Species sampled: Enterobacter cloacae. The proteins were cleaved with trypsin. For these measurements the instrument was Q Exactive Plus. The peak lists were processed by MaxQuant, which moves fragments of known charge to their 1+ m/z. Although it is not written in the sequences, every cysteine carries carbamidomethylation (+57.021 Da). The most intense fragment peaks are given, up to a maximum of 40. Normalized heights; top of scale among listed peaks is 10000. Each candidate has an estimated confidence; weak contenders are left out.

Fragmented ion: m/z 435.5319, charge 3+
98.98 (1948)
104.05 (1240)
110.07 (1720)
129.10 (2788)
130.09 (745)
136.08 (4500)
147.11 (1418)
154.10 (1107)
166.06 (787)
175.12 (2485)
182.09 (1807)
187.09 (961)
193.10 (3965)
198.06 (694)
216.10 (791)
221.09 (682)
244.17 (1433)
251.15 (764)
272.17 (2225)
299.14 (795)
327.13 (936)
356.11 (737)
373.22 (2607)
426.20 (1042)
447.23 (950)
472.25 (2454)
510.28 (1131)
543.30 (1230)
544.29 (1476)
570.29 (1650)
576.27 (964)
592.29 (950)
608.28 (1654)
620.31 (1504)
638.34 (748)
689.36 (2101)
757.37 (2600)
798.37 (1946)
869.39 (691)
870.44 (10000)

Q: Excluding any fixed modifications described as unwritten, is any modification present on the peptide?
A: No, there is none to report.

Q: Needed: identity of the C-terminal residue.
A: Arginine, i.e. R.

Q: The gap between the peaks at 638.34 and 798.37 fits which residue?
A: The step is 160.03; cysteine (C) with carbamidomethylation has residue mass 160.03 and matches it.

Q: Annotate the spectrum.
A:
175.12 y1
373.22 y3
510.28 y4
638.34 y5
798.37 y6
221.09 b2
426.20 y7-H2O^2
193.10 a2
216.10 internal SGA
110.07 imm H
136.08 imm Y

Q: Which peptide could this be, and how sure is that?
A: GYSGAACQHPTR 99%

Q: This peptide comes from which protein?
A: Aminodeoxychorismate lyase (pabC, A0A7H8UI85), residues 91 to 102.

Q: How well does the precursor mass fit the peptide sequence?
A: The expected m/z is 435.5315, making the error +0.8 ppm.

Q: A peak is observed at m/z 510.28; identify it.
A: The ion observed at m/z 510.28 is y4. It represents the last 4 residues (HPTR), charge 1+.

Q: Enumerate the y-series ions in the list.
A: y1, y3, y4, y5 and y6.